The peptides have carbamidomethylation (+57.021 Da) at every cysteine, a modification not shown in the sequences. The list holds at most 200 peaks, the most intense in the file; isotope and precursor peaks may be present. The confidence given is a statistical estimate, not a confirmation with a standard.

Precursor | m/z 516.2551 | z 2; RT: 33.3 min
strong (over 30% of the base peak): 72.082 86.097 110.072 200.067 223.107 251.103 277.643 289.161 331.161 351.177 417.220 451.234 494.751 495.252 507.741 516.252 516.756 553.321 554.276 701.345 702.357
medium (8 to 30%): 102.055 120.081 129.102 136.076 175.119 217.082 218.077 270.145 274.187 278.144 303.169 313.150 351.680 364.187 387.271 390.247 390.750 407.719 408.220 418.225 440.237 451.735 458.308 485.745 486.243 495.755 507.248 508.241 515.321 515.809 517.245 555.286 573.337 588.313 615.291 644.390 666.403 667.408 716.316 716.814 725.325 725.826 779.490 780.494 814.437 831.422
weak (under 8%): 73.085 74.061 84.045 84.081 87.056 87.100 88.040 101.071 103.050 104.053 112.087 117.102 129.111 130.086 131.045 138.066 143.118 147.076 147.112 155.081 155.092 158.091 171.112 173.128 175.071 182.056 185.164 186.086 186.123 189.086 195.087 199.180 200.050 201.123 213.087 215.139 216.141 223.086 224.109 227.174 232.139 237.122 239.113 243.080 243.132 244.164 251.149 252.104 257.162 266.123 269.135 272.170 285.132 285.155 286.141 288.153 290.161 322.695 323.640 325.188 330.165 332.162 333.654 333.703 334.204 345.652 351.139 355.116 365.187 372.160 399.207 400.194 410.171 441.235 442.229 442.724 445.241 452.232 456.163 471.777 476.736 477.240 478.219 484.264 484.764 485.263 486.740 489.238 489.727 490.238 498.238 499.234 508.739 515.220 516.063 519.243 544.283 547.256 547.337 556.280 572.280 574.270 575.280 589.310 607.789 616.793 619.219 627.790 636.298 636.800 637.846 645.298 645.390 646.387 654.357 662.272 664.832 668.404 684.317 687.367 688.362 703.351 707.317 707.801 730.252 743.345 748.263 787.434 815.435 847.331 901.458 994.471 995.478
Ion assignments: 175.119: y1, 232.139: y2, 289.161: y3, 417.220: y4, 554.276: y5, 277.643: y5(2+), 701.345: y6, 351.177: y6(2+), 814.437: y7, 407.719: y7(2+), 901.458: y8, 451.234: y8(2+), 131.045: b1, 218.077: b2, 331.161: b3, 615.291: b5, 743.345: b6, 158.091: y1-17, 400.194: y4-17, 684.317: y6-17, 399.207: y7-17(2+), 442.229: y8-18(2+), 442.724: y8-17(2+), 200.067: b2-18, 313.150: b3-18, 103.050: a1, 303.169: a3, 507.248: precursor-18(2+), 507.741: precursor-17(2+), 516.252: precursor(2+), 173.128: SL-28 internal, 186.086: QG internal, 201.123: SL internal, 266.123: HQ internal, 285.132: FH internal, 84.045: imm(Q-17), 86.097: imm(L/I), 101.071: imm(Q), 110.072: imm(H), 112.087: imm(R-17), 120.081: imm(F), 87.100: imm(L/I) isotope, 278.144: y5(2+) isotope, 332.162: b3 isotope, 351.680: y6(2+) isotope, 408.220: y7(2+) isotope, 418.225: y4 isotope, 451.735: y8(2+) isotope, 508.241: precursor-17(2+) isotope, 508.739: precursor-17(2+) 2nd isotope, 516.756: precursor(2+) isotope, 815.435: y7 isotope
Hits:
#1 [Carbamyl]-SSLFHQGGR: 0.99
PTMs: carbamylation on the N-terminus
Precursor error: +1.2 ppm
Matched intensity: 48%
Cleavages seen: 8 of 8
Source protein: Nucleoporin Nup43 (NUP43, Q8NFH3)
Position in protein: 299-307
Species: Homo sapiens
Measured neutral mass: 1030.496 Da
Order not shown by the fragments: none

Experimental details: The sample was sourced from Homo sapiens. Experimental condition: strain: U2OS; treatment: untreated; time: 0 h; extract: His10-SUMO-2 conjugate purification (denaturing). Enzymatic digestion was performed using trypsin. The experiment used HCD for fragmentation.